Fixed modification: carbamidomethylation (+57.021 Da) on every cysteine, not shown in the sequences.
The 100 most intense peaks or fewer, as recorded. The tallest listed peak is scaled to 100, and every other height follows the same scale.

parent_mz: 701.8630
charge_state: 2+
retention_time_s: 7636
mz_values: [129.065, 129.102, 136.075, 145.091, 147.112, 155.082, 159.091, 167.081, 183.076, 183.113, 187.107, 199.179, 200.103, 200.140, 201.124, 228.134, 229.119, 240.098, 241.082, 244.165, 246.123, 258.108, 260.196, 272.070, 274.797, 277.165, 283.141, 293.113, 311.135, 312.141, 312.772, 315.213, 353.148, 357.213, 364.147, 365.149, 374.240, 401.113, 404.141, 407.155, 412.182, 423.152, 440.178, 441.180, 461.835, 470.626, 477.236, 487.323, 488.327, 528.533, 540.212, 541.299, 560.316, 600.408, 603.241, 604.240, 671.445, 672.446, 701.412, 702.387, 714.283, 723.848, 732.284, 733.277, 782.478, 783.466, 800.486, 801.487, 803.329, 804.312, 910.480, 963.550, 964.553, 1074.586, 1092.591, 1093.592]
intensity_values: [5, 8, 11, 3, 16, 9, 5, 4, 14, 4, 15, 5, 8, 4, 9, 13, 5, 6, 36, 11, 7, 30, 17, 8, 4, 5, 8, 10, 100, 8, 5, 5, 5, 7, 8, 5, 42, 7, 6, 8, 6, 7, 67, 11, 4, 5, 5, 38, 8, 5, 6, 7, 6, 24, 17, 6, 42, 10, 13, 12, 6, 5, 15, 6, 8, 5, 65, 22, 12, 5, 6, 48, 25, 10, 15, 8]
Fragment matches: y1 +K 147.112, y2 +I 260.196, y3 +N 374.240, y4 +L 487.323, y5 +L 600.408, y6 +A 671.445, y7 +E 800.486, y8 +Y 963.550, y9 +E 1092.591, b2 +[-17.0265]-QA 183.076, b3 +Q 311.135, b4 +E 440.178, b5 +Y 603.241, b6 +E 732.284, y1-18 129.102, y3-17 357.213, y7-18 782.478, y7-17 783.466, y9-18 1074.586, b4-17 423.152, a2 155.082, a3 283.141, a4 412.182, internal AQ 200.103, internal LN-28 200.140, internal LN 228.134, internal QE-18 240.098, internal QE 258.108, internal EY 293.113, internal YEA 364.147, internal YEAL 477.236, Y immonium 136.075, b3 iso1 312.141, b4 iso1 441.180, y4 iso1 488.327, b5 iso1 604.240, y6 iso1 672.446, y7 iso1 801.487, y8 iso1 964.553, y9 iso1 1093.592
Best candidate: [-17.0265]-QAQEYEALLNIK
Match probability: 0.99
Modified residues: cyclisation to pyroglutamate on the N-terminus; Error: -1.8 ppm; Matched intensity: 75%; Cleavages seen: 10 of 11; Protein match: Keratin, type I cytoskeletal 18 (KRT18, P05783); Organism: Homo sapiens; Measured neutral mass: 1401.711 Da; Residues the ladder does not order: Q1-A2

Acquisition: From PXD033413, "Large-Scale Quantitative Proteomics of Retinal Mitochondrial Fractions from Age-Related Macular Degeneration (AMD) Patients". Derived from Homo sapiens. Sample details: material: retinal pigment epithelium, organelle-enriched fraction; clinical group: early AMD (Minnesota Grading System stage 2). Digested with trypsin. Run on Orbitrap Fusion Lumos.